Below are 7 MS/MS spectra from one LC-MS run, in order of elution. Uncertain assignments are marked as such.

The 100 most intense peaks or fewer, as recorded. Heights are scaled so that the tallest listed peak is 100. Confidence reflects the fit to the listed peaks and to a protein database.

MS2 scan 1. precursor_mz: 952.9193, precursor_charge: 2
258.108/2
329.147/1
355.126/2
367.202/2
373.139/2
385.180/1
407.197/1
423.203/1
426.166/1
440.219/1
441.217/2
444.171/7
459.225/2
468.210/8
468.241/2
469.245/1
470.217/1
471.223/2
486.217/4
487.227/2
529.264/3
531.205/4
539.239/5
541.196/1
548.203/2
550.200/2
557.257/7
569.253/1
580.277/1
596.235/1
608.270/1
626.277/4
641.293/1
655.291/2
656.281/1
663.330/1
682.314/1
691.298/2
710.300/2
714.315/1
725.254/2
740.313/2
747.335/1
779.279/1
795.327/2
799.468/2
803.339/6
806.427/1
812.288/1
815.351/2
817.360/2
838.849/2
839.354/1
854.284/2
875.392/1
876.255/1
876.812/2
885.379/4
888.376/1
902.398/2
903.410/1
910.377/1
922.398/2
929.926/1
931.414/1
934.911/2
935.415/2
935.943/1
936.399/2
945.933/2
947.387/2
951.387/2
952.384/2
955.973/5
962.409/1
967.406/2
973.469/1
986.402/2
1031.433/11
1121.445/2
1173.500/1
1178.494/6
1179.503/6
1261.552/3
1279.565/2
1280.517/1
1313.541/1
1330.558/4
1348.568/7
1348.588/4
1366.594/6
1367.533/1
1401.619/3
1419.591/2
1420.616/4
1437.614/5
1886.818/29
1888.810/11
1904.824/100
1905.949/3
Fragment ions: precursor+ at 1904.824, y9+ at 1031.433, b5-H2O+ at 468.210, y12+ at 1348.568, b6+ at 557.257, y10+ 13C at 1179.503, y10+ at 1178.494, y15++ at 803.339, b6-H2O+ at 539.239, b7+ at 626.277, y8-NH3+ at 885.379, y12-H2O+ at 1330.558, b5+ at 486.217, a6+ at 529.264, y13-H2O+ at 1401.619, y11-H2O+ at 1261.552, y13+ at 1419.591, AGE internal at 258.108, y16++ at 838.849, y4+ at 468.241, y11+ at 1279.565, y3+ at 367.202, y13++ at 710.300, y7+ at 815.351, y8+ at 902.398, b12-H2O+ at 1173.500, AGEA internal at 329.147, b7-H2O+ at 608.270, y6+ at 714.315, y16++ 13C at 839.354, y4+ 13C at 469.245
Interpretation: IDAGEAS[-18.0106]TFESTDMTGYK
Chance of being right: 70%
Next best: IDAGEAST[-18.0106]FESTDMTGYK (prob. 10%); IDAGE[-18.0106]ASTFESTDMTGYK (prob. 5%)
Localization is not certain.
Source protein: Susd and RagB outer membrane lipoprotein (SAMN05444388_10227, A0A1M5IBB6)
Protein positions: 194-211
Protein's organism: Flavobacterium johnsoniae
Neutral mass: 1903.824 Da

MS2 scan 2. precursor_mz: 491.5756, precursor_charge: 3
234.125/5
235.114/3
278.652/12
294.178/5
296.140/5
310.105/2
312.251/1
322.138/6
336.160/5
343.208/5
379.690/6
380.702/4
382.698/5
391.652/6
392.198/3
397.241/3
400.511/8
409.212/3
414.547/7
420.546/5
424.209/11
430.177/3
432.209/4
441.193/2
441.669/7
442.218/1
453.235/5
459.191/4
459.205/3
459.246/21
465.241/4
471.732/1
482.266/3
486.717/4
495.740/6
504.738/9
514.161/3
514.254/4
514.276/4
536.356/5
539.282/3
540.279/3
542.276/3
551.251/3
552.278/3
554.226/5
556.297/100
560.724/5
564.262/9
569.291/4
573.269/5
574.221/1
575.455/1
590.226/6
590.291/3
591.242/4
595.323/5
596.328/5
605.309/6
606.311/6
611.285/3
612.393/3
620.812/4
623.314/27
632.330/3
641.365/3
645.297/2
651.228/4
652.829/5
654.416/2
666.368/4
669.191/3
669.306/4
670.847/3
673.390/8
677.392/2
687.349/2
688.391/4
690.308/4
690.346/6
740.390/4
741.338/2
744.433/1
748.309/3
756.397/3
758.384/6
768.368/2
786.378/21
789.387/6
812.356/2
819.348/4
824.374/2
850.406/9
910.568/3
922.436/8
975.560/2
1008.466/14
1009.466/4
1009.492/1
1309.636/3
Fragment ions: y4+ at 556.297, b6+ at 623.314, b7+ at 786.378, y3+ at 459.246, y8+ at 1008.466, y4++ at 278.652, y6+ at 850.406, y9-H2O++ at 564.262, y8++ at 504.738, b6-H2O+ at 605.309, SAY internal at 322.138, a7+ at 758.384, y8-H2O++ at 495.740, y11+++ at 453.235, y9++ at 573.269, a6+ at 595.323, b4+ at 465.241, y10-H2O++ at 620.812, y8+ 13C at 1009.466, b5+ at 552.278, y5+ at 687.349, b7-H2O+ at 768.368, y3-NH3+ at 442.218
Interpretation: DVLHSAYMPHFR
Chance of being right: 99%
Monoisotopic mass: 1471.7031 Da
Neutral mass: 1471.705 Da

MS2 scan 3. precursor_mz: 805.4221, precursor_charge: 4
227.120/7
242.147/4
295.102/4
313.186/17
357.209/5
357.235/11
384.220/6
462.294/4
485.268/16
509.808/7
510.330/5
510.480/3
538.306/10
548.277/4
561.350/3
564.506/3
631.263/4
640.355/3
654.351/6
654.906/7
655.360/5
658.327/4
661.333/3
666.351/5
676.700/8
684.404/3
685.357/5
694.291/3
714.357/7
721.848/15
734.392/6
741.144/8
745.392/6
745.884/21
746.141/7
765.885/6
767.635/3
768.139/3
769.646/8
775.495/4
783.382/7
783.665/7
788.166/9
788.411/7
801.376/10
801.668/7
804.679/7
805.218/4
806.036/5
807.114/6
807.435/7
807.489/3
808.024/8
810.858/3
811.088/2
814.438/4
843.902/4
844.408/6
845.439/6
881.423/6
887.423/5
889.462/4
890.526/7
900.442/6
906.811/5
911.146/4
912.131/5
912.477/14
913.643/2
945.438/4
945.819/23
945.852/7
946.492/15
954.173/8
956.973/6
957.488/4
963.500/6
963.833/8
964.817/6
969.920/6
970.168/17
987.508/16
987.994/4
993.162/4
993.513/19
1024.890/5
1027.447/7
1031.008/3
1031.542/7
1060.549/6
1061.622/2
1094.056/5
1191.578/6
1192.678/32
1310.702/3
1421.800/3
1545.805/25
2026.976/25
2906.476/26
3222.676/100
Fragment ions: y11+ at 1192.678, y26+ at 2906.476, y28++ at 1545.805, b19+ at 2026.976, y25+++ at 945.819, b4+ at 313.186, b6+ at 485.268, b14++ at 721.848, b7-H2O+ at 538.306, y18+++ at 676.700, y8+ at 890.526, y9++ at 509.808, b18++ at 956.973, b12+ at 1191.578, b17++ at 900.442, b16++ 13C at 844.408, b5+ at 384.220, y22+++ at 845.439, b8+ at 685.357, y24+++ at 912.131, y27+++ at 993.162, y7+ at 775.495, b3+ at 242.147, b16++ at 843.902, y4+ at 462.294, b27+++ at 957.488, y5+ at 561.350
Interpretation: AGLAATAESYKQHNQ[+0.9840]DLINSSKDLTVLTTK
Chance of being right: 40%
Next best: AGLAATAESYKQHN[+0.9840]QDLINSSKDLTVLTTK (prob. 25%); AGLAATAESYKQ[+0.9840]HNQDLINSSKDLTVLTTK (prob. 15%); AGLAATAESYKQHNQDLIN[+0.9840]SSKDLTVLTTK (prob. 10%)
Localization is not certain.
Neutral mass: 3217.659 Da

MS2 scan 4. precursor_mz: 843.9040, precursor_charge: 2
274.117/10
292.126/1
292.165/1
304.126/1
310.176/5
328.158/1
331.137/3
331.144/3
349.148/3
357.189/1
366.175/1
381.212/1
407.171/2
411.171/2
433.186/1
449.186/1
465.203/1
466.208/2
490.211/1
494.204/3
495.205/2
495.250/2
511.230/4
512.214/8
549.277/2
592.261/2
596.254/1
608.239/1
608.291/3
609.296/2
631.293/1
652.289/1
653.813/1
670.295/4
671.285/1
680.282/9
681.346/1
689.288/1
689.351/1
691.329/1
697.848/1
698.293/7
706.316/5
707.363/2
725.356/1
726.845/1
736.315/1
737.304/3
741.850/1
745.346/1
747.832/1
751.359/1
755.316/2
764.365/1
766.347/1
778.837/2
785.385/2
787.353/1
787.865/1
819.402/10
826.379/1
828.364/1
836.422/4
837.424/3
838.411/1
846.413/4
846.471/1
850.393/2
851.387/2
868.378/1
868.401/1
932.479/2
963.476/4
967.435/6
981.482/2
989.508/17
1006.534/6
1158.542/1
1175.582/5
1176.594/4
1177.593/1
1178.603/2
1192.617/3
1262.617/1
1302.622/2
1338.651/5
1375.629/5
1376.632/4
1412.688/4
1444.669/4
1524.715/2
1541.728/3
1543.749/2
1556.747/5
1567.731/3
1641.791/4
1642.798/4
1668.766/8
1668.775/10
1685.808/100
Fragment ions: y9+ at 989.508, y7+ at 819.402, b3-H2O+ at 274.117, b6-H2O+ at 680.282, b5+ at 512.214, b6+ at 698.293, y6+ at 706.316, y2+ at 310.176, y11+ at 1338.651, y10+ at 1175.582, y10+ 13C at 1176.594, a6+ at 670.295, b9-H2O+ at 963.476, b5-H2O+ at 494.204, b7-H2O+ at 737.304, b4+ at 349.148, b4-H2O+ at 331.137, y8+ at 932.479, b5-H2O+ 13C at 495.205, y4+ at 495.250, b8-H2O+ at 850.393, GYW internal at 407.171, y10+ 13C3 at 1178.603, b9+ at 981.482, b7+ at 755.316, y6-NH3+ at 689.288, y10-NH3+ at 1158.542, y2-H2O+ at 292.165, b8+ at 868.401, b3+ at 292.126, y10+ 13C2 at 1177.593, y3+ at 381.212
Interpretation: SGFGYWGILN[-17.0265]NNAYK
Chance of being right: 30%
Next best: SGFGYWGILNN[-17.0265]NAYK (prob. 30%); SGFGYWGILNNN[-17.0265]AYK (prob. 10%); none of these (prob. 30%)
Localization is not certain.
Neutral mass: 1685.793 Da

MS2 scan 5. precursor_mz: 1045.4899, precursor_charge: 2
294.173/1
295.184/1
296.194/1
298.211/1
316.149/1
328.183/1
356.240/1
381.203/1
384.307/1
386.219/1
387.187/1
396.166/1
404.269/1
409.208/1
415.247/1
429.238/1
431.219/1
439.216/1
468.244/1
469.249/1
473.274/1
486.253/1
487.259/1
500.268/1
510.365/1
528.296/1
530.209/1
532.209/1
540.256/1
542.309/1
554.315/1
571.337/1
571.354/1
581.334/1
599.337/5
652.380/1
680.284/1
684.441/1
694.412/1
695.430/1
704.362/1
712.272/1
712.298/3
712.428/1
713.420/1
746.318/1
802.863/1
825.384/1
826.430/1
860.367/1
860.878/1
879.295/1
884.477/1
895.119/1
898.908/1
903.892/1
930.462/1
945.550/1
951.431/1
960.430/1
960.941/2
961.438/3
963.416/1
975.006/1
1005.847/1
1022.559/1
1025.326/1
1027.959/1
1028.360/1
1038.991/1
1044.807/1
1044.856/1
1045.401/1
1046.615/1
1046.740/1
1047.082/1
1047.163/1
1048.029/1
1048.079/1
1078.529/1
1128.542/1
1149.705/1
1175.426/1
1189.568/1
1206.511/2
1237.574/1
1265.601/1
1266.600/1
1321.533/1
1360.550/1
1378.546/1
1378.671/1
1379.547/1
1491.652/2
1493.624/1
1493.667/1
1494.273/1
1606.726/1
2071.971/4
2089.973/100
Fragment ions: precursor+ at 2089.973, b6+ at 599.337, y6+ at 712.298, y10+ at 1206.511, y13+ at 1491.652, y13++ at 746.318, y14++ at 802.863, y12+ at 1378.546, y12+ 13C at 1379.547, b5+ at 486.253, y16++ at 903.892, b6-H2O+ at 581.334, b5-H2O+ at 468.244, y11+ at 1321.533, b7+ at 712.428, y7+ at 825.384, y15++ at 860.367, y3+ at 409.208, b18-H2O++ at 963.416, b5+ 13C at 487.259, y4+ at 540.256, b17++ at 898.908, y12-H2O+ at 1360.550, y17-H2O++ at 951.431, y17++ at 960.430, b9+ at 884.477, b11+ at 1128.542, b13+ at 1378.671, b5-H2O+ 13C at 469.249, b7-H2O+ at 694.412, b12+ at 1265.601
Interpretation: AVLSDILGDEDHLGDMDFK
Chance of being right: 90%
Monoisotopic mass: 2088.9674 Da
Source protein: Polyribonucleotide nucleotidyltransferase (pnp, A5FJZ1)
Protein positions: 481-499
Protein's organism: Flavobacterium johnsoniae
Neutral mass: 2088.965 Da

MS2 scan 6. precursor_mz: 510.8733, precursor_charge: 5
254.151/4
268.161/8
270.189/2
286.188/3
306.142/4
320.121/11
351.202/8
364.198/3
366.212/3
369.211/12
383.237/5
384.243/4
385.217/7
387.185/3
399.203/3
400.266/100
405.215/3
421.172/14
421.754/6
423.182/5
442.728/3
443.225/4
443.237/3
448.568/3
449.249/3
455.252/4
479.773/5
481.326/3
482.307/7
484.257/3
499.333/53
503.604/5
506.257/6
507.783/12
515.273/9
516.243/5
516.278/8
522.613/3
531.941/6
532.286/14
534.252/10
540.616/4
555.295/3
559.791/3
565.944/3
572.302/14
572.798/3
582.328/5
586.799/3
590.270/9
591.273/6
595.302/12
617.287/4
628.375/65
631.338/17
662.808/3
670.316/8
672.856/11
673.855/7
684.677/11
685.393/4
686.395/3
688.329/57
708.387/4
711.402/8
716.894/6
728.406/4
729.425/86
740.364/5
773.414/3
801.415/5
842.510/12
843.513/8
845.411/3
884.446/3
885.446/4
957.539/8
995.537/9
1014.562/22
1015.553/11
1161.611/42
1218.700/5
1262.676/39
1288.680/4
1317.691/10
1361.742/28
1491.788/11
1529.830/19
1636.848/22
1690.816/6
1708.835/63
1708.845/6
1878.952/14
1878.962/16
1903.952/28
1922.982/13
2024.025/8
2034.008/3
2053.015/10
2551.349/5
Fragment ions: none made
Interpretation: unassigned
Neutral mass: 2549.330 Da

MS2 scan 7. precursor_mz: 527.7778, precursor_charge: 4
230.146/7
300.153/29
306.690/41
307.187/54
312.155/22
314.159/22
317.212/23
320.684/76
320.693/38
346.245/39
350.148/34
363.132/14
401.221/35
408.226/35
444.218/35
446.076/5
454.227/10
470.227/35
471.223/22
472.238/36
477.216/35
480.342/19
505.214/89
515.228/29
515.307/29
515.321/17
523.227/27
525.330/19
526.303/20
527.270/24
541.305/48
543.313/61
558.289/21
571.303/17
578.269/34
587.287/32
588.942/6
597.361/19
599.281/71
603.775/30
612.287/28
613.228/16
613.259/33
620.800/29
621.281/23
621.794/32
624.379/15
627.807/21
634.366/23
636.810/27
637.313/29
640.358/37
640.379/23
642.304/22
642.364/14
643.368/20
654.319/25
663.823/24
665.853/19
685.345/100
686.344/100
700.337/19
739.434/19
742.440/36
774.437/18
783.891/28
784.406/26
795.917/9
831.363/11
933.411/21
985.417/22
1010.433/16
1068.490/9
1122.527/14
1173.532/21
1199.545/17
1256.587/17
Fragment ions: y12++ at 685.345, b6++ at 320.684, b5+ at 543.313, b6+ at 640.358, y10-H2O++ at 578.269, y10++ at 587.287, IAD internal at 300.153, y11++ 13C at 637.313, y11++ at 636.810, DVP internal at 312.155, y10+ at 1173.532, y11-H2O++ at 627.807, y6-NH3+ at 643.368, b7+ at 739.434, y7+ at 774.437, a5+ at 515.321, y2-H2O+ at 230.146
Interpretation: VKTDVPVPVDVFNIADITK + a calcium ion in place of two protons (+37.947 Da) (site open)
Chance of being right: 40%
Next best: none of these (prob. 60%)
Neutral mass: 2107.082 Da

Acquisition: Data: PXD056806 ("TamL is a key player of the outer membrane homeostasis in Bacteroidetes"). The sample was sourced from Flavobacterium johnsoniae. Conditions of this sample: medium: CYE medium. Enzyme used for proteolysis: trypsin. MS instrument: timsTOF Pro.